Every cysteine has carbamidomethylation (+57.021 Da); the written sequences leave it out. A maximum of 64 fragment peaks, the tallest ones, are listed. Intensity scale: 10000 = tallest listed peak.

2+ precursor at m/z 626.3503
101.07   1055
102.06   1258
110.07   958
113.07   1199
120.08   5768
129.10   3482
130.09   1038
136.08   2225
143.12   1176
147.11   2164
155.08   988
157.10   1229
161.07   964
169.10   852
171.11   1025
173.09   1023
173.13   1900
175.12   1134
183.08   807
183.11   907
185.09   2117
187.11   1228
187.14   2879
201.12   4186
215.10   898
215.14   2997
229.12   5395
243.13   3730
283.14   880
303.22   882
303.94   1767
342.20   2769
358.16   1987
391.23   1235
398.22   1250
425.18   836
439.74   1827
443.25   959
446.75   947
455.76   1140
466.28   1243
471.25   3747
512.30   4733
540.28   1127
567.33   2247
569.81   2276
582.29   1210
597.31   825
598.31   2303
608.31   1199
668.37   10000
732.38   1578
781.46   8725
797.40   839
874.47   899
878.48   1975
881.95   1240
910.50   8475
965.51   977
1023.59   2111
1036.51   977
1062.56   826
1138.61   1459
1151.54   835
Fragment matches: imm(E) (102.06), y1-H2O (129.10), y1-NH3 (130.09), imm(Y) (136.08), y1 (147.11), int. IT-CO (187.14), a2 (201.12), int. IT (215.14), b2 (229.12), int. IE (243.13), y2 (303.22), b3 (342.20), int. DIE (358.16), y6²⁺ (391.23), a4 (443.25), y7-H2O²⁺ (446.75), y7²⁺ (455.76), y3 (466.28), b4 (471.25), y8²⁺ (512.30), y4 (567.33), y9²⁺ (569.81), y5 (668.37), y6 (781.46), y7 (910.50), y8 (1023.59), y9 (1138.61)
Top hit: LDIEITTYRK, firm
Modifications: none
Elemental formula: C56H94N14O18
Theoretical neutral mass: 1250.6871 Da
Error: -0.8 ppm
Explained intensity: 63%
Source protein: Keratin, type II cytoskeletal 8 (Krt8, P11679)
Measured neutral mass: 1250.686 Da
Cleavage: one end was not made by the enzyme
Order not fixed by the main ion series: none

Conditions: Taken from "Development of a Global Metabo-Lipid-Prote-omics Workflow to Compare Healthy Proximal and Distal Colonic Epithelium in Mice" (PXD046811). The sample is from Mus musculus. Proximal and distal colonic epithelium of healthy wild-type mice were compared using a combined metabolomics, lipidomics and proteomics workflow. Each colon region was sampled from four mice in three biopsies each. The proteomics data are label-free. Conditions of this sample: genotype: wild type; health: healthy. The sample was digested using trypsin. These are HCD spectra acquired on Q Exactive HF-X.